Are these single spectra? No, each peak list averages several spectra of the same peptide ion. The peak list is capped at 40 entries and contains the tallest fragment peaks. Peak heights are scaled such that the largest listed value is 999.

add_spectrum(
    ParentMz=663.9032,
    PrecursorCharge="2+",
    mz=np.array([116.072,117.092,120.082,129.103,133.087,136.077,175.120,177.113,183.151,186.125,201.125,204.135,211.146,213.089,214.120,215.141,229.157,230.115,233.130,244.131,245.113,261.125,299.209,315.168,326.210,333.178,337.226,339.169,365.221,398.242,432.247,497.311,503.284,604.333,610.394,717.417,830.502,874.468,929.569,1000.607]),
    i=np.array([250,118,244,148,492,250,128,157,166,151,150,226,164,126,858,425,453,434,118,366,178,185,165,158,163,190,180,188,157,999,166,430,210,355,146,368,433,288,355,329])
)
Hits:
#1 [Carbamyl]-GLLAVLLTAVEGK (confidence 99%)
Monoisotopic mass: 1325.7919 Da
Bond coverage: 10 of 12
Order taken from the database: G1-L2, G12-K13
Ion assignments:
m/z 129.10: y1-H2O
m/z 186.13: a2
m/z 204.14: y2
m/z 214.12: b2
m/z 215.14: internal-LT
m/z 299.21: a3
m/z 315.17: y3-H2O
m/z 333.18: y3
m/z 398.24: b4
m/z 432.25: y4
m/z 497.31: b5
m/z 503.28: y5
m/z 604.33: y6
m/z 610.39: b6
m/z 717.42: y7
m/z 830.50: y8
m/z 929.57: y9
m/z 1000.61: y10

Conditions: The sample originates from Escherichia coli. Fragmented by HCD.